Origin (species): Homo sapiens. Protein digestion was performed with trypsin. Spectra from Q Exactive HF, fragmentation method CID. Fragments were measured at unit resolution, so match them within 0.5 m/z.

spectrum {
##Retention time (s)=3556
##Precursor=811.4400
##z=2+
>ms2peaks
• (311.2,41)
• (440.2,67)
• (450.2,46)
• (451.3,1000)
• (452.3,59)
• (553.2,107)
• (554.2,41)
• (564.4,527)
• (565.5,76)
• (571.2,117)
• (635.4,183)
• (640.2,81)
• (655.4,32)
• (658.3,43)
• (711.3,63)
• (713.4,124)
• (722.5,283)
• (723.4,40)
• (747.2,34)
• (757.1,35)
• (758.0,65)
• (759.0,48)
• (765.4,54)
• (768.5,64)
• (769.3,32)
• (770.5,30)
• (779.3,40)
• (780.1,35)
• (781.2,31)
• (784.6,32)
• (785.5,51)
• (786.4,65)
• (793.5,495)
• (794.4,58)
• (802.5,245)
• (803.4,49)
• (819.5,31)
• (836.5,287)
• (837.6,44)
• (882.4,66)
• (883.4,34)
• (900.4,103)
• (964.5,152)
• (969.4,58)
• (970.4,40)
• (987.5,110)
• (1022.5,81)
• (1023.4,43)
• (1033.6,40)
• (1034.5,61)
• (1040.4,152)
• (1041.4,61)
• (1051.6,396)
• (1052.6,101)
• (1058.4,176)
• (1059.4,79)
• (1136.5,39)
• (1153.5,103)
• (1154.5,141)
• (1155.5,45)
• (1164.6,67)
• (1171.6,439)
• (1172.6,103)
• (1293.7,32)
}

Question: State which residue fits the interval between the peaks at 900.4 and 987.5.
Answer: That is a gap of 87.1, so it matches serine (S) (residue mass 87.0).

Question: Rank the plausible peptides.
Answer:
- EAQELSQNSAIK[TMTpro] - 99%

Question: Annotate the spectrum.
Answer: [(311.2, "b3-H2O"), (440.2, "b4-H2O"), (451.3, "y1"), (452.3, "y1 isotope"), (553.2, "b5-H2O"), (564.4, "y2"), (565.5, "y2 isotope"), (571.2, "b5"), (635.4, "y3"), (640.2, "b6-H2O"), (658.3, "b6"), (722.5, "y4"), (723.4, "y4 isotope"), (768.5, "b7-H2O"), (786.4, "b7"), (802.5, "parent-H2O++"), (819.5, "y5-NH3"), (836.5, "y5"), (837.6, "y5 isotope"), (882.4, "b8-H2O"), (900.4, "b8"), (964.5, "y6"), (969.4, "b9-H2O"), (987.5, "b9"), (1033.6, "y7-H2O"), (1034.5, "y7-NH3"), (1040.4, "b10-H2O"), (1051.6, "y7"), (1052.6, "y7 isotope"), (1058.4, "b10"), (1059.4, "b10 isotope"), (1153.5, "b11-H2O"), (1154.5, "b11-NH3"), (1155.5, "b11-NH3 isotope"), (1164.6, "y8"), (1171.6, "b11"), (1172.6, "b11 isotope"), (1293.7, "y9")]

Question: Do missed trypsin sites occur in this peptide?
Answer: Zero missed sites.